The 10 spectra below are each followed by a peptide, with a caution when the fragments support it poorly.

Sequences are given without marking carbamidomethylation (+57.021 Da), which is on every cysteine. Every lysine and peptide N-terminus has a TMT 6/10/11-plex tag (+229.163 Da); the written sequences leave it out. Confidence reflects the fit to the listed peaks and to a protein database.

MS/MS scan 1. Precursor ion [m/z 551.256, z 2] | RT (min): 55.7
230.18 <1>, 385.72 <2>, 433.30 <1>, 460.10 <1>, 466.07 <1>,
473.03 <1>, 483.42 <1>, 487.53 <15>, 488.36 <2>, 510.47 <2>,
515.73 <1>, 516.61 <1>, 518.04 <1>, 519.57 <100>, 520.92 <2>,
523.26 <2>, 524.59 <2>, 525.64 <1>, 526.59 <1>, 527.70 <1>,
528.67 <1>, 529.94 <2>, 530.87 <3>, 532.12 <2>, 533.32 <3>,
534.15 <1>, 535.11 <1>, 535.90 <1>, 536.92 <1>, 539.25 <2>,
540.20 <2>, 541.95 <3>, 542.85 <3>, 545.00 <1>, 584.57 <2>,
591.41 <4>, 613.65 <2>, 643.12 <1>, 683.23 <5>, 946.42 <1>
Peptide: unassigned
Precursor neutral mass: 1100.497 Da

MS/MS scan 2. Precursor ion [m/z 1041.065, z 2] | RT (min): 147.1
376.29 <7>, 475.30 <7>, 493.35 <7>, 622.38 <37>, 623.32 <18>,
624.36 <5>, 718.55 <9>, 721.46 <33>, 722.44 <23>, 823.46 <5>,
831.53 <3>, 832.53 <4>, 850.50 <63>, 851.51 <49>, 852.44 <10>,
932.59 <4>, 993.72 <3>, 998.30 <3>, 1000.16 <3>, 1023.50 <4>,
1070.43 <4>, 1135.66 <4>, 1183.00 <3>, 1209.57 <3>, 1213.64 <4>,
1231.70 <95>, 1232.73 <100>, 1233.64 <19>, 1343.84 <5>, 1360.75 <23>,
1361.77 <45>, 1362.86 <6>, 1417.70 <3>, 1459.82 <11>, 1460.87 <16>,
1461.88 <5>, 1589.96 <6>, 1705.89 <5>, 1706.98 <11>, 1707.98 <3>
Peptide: none found
Precursor neutral mass: 2080.115 Da

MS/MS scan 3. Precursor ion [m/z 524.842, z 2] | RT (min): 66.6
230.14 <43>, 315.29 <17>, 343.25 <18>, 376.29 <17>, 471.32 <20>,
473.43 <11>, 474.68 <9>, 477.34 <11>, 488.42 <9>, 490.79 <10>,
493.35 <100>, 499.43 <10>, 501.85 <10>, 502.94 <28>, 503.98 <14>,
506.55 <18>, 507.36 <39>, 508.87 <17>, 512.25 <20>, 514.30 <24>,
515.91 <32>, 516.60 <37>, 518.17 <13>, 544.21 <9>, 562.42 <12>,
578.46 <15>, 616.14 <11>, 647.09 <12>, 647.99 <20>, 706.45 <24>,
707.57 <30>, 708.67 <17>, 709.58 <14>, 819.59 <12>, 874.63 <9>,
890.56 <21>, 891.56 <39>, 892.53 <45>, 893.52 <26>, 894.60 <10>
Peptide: unidentified
Precursor neutral mass: 1047.669 Da

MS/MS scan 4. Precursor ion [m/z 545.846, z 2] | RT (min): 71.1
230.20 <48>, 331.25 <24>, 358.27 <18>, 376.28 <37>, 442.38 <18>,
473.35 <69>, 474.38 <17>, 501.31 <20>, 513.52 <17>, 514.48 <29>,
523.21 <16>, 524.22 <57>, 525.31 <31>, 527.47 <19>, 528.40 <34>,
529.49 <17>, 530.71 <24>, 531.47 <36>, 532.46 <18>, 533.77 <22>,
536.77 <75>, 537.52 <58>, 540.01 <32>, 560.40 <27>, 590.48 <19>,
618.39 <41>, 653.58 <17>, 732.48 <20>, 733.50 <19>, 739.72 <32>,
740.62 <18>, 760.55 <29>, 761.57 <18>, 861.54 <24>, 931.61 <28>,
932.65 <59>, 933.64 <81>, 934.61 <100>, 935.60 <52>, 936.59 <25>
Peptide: no confident match
Precursor neutral mass: 1089.677 Da

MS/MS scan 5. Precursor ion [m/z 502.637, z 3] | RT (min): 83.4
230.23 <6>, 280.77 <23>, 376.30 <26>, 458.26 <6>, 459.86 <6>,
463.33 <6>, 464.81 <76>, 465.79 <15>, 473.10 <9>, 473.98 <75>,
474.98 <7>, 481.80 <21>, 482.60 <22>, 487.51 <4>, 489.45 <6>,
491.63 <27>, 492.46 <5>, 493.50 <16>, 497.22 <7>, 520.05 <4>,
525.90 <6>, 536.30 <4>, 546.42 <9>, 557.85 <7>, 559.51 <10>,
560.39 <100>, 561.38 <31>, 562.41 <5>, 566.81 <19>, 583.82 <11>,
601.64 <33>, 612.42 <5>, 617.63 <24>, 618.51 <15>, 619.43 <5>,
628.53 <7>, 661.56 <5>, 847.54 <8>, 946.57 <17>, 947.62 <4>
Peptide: unidentified
Precursor neutral mass: 1504.889 Da

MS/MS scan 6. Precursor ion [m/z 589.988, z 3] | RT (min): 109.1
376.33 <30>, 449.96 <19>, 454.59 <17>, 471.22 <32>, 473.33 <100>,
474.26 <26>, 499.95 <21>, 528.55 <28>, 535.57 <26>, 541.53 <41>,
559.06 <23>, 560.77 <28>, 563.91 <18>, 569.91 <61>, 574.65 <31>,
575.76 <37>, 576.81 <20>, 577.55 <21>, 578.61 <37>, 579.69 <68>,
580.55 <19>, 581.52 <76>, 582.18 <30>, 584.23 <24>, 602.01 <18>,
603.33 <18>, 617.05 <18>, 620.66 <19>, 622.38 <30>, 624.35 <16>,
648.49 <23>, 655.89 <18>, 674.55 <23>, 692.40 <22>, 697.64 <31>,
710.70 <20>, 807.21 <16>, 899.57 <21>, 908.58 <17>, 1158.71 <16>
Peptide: WWPAEVCHPK (50%) / other (50%)
Precursor neutral mass: 1766.942 Da
Ion assignments: 376.33 y1 | 473.33 y2 | 535.57 y7++ | 899.57 b5 | 1158.71 b7 | 579.69 b7++ | 648.49 b8++ | 499.95 y6++ or b6++ | 474.26 y2 13C

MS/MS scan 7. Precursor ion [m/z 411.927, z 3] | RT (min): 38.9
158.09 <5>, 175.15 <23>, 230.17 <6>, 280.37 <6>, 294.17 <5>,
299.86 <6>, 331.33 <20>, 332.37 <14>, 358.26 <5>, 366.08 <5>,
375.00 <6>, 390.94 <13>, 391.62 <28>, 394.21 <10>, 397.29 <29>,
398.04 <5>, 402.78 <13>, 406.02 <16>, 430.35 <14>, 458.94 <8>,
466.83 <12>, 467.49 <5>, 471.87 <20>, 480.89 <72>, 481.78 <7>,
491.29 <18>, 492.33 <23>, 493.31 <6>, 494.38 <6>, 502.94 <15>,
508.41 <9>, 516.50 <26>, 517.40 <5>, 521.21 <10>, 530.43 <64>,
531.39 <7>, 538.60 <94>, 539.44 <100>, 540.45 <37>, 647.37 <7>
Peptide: KGSQTVR (80%) / other (20%)
Precursor neutral mass: 1232.759 Da
Ion assignments: 175.15 y1 | 647.37 y6 | 294.17 b1++ | 430.35 b4++ | 480.89 b5++ | 530.43 b6++ | 158.09 y1-NH3 | 358.26 y3-NH3 | 471.87 b5-H2O++ | 406.02 p-H2O+++

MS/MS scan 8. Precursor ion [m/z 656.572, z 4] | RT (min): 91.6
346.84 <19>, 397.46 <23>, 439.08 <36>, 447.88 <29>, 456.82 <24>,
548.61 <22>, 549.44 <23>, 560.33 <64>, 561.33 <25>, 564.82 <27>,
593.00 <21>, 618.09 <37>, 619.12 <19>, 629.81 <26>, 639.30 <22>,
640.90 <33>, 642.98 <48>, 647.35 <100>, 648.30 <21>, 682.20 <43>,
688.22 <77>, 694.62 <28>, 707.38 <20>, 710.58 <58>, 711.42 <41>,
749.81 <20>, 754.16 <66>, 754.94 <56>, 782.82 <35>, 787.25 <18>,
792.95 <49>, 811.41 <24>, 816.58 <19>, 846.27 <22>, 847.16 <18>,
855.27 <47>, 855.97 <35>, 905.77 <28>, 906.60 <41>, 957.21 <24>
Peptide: no reliable match
Precursor neutral mass: 2622.259 Da

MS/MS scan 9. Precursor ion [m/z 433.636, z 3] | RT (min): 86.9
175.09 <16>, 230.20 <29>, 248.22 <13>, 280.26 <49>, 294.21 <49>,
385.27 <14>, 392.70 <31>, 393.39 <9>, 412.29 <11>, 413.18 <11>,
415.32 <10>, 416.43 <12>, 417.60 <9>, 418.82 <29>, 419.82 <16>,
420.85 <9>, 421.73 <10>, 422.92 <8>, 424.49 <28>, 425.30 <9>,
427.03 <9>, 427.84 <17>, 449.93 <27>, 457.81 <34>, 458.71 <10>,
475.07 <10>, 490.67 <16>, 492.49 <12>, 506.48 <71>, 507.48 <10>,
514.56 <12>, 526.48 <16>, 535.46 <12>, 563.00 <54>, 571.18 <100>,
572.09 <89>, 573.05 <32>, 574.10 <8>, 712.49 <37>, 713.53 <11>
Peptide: KPTLILR (75%) / other (25%)
Precursor neutral mass: 1297.886 Da
Ion assignments: 175.09 y1 | 514.56 y4 | 712.49 y6 | 294.21 b1++ | 393.39 b3++ | 449.93 b4++ | 506.48 b5++ | 563.00 b6++ | 427.84 p-H2O+++ | 713.53 y6 13C

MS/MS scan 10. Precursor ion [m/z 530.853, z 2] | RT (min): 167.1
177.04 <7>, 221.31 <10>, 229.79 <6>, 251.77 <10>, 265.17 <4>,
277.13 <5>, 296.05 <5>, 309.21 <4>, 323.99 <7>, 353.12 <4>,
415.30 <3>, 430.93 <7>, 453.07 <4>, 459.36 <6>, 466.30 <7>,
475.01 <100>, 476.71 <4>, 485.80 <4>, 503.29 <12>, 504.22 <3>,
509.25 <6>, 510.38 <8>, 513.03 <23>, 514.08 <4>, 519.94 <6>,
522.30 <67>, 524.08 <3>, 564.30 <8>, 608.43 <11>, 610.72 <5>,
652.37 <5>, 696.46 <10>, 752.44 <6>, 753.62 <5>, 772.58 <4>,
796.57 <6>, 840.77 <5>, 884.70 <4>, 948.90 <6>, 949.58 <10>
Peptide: no peptide assigned
Precursor neutral mass: 1059.691 Da

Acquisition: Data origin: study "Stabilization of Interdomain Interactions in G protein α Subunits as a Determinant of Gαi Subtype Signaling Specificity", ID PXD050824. The sample comes from Homo sapiens. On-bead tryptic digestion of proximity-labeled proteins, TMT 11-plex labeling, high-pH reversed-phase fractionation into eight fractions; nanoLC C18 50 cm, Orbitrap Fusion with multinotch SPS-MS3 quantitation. The peptides come from proteins digested with trypsin. The measurements used Orbitrap Fusion as the mass spectrometer and CID for fragmentation. Low-resolution MS/MS; allow 0.5 m/z on fragment masses.